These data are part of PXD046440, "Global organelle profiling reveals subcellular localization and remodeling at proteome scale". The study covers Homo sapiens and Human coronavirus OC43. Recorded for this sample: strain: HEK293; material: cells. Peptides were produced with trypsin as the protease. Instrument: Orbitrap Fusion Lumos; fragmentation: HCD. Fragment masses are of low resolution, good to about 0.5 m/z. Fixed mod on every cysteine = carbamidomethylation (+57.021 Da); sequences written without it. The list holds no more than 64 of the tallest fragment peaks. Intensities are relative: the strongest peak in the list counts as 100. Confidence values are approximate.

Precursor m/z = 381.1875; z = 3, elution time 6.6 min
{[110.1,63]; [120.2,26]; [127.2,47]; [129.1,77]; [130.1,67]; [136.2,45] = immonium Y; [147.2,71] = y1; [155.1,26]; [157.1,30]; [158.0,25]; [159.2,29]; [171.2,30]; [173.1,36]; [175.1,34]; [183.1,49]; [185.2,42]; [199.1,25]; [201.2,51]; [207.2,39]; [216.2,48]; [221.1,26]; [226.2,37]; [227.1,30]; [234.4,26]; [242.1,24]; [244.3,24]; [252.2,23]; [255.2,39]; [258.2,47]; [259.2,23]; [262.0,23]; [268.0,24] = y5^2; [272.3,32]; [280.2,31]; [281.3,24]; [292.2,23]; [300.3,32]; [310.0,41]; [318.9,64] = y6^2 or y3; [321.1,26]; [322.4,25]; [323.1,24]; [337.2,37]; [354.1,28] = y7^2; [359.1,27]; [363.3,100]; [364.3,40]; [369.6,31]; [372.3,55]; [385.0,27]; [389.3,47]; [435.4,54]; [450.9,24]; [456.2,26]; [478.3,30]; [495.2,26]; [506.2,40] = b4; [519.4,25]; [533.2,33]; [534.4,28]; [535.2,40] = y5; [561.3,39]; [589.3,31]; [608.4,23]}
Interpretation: DRYATTDTAK - confident
Theoretical neutral mass: 1140.5411 Da
Intensity explained: 13%
Bonds covered: 4 of 9
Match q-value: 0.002
Protein's organism: Homo sapiens
Neutral mass: 1140.541 Da